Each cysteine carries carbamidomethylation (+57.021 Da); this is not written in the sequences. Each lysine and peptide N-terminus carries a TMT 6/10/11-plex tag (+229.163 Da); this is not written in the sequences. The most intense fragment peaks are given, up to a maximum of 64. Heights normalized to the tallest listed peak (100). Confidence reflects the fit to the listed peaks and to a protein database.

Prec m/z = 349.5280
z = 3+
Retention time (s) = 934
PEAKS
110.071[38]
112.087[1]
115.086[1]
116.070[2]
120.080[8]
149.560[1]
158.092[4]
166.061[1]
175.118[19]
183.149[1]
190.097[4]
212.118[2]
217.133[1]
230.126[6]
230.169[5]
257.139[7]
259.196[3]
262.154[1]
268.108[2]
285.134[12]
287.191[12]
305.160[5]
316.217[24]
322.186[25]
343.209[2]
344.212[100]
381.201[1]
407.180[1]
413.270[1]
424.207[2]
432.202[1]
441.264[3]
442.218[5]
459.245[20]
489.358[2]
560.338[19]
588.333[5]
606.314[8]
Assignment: GGPFHFR [99%]
Mods: only the fixed ones | Calculated monoisotopic mass: 1045.5660 Da | Precursor error: -3.7 ppm | Matched intensity: 93% | Bond coverage: 6 of 6 | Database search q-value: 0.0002 | Protein: 60S ribosomal protein L16-like protein (CTHT_0068840, G0SH61) | Location: 70-76 | Protein's organism: Chaetomium thermophilum | Neutral mass: 1045.562 Da | Order not fixed by the main ion series: none
What each peak is:
- 344.212: b(2)
- 110.071: imm. H
- 322.186: y(2)
- 316.217: a(2)
- 459.245: y(3)
- 175.118: y(1)
- 560.338: a(4)
- 285.134: int FH
- 287.191: b(1)
- 120.080: imm. F
- 606.314: y(4)
- 257.139: int FH-28
- 230.126: y(3)^2
- 305.160: y(2)-17
- 588.333: b(4)
- 442.218: y(3)-17
- 230.169: cleaved tag
- 158.092: y(1)-17
- 441.264: b(3)
- 259.196: a(1)
- 112.087: imm. R-17
- 432.202: int FHF
- 413.270: a(3)

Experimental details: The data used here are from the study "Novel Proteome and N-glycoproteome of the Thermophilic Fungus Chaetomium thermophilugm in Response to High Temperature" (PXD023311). The sample derives from Thermochaetoides thermophila. Sample details: strain: CGMCC 3.17990; material: mycelium; medium: CCM medium; time: 3 days growth; temperature: 30, 50 and 55 °C mixed in one TMT set; fraction: 10. The enzyme used for digestion was trypsin. Instrument and fragmentation method: Q Exactive Plus, HCD.